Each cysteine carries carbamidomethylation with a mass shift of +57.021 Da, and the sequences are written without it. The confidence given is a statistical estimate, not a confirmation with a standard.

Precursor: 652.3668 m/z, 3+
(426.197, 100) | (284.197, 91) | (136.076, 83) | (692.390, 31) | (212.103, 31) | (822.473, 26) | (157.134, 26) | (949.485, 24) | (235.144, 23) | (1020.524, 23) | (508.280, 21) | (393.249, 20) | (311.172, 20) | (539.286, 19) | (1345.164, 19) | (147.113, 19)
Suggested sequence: LGLLPNVDIAEQALDFVK
Assignment confidence: 90%
Lower-ranked matches: none close
Modifications: none | Elemental formula: C90H147N21O27 | Calculated monoisotopic mass: 1954.0775 Da | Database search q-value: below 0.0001 | Order taken from the database: L1-L3, L4-D8, E11-Q12, A13-L14, F16-V17
Matched peaks: {"147.11": "y1", "393.25": "y3", "508.28": "y4", "692.39": "y6", "949.49": "y8", "1020.52": "y9", "284.20": "b3", "822.47": "b8", "212.10": "internal-PN", "311.17": "internal-PNV", "426.20": "internal-PNVD", "539.29": "internal-PNVDI"}

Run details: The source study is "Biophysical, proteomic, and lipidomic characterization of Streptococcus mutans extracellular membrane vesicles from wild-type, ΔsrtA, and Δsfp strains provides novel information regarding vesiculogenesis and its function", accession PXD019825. Material from Streptococcus mutans serotype C was analysed. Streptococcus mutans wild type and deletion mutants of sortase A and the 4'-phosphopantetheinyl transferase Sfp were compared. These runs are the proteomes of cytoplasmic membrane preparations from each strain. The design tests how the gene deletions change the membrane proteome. Enzyme: trypsin. Mass spectrometer used: Q Exactive HF.